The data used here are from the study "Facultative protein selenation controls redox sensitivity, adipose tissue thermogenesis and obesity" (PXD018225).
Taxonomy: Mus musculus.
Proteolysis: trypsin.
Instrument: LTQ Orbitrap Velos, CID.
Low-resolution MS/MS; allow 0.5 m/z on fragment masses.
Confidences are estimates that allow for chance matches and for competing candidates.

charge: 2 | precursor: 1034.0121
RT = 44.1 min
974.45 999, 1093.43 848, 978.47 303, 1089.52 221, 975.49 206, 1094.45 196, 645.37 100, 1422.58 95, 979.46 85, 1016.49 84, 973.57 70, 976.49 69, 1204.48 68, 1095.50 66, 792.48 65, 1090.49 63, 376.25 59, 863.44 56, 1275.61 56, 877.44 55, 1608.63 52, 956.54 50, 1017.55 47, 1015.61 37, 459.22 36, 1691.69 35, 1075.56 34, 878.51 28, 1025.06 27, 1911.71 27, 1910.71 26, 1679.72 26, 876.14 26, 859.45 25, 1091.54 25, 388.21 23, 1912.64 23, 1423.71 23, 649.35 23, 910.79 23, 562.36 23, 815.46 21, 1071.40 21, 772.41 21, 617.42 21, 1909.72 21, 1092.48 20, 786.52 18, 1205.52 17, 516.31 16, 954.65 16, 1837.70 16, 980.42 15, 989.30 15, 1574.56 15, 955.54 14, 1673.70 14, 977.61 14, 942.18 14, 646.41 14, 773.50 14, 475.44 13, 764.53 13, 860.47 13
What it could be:
1. [TMT6plex]-SAAGEFADDPC[Nethylmaleimide]SSVK[TMT6plex]	near certain, 99%
Modified residues: a TMT 6/10/11-plex tag on the N-terminus, N-ethylmaleimide on C11 and a TMT 6/10/11-plex tag on K15
Monoisotopic mass: 2066.0032 Da
Intensity explained: 83%
Source protein: Catenin alpha-1 (Ctnna1, P26231)
Residues: 106-120
Taxon: Mus musculus
Observed mass: 2066.010 Da
Order not fixed by the main ion series: S1-A2, S13-V14
Fragment assignments:
- 974.45: y6
- 1093.43: b9
- 978.47: b8
- 1089.52: y7
- 975.49: y6 13C
- 1094.45: b9 13C
- 645.37: b5
- 1422.58: y10
- 979.46: b8 13C
- 1204.48: y8
- 792.48: b6
- 1090.49: y7 13C
- 376.25: y1
- 863.44: b7
- 1275.61: y9
- 877.44: y5
- 1608.63: y12
- 956.54: y6-H2O
- 459.22: b3
- 1691.69: b14
- 1075.56: b9-H2O
- 878.51: y5 13C
- 1025.06: precursor-H2O 2+
- 1679.72: y13
- 859.45: y5-H2O
- 388.21: b2
- 1423.71: y10 13C
- 649.35: y4
- 562.36: y3
- 617.42: a5
- 1205.52: y8 13C
- 516.31: b4
- 1673.70: b14-H2O
- 646.41: b5 13C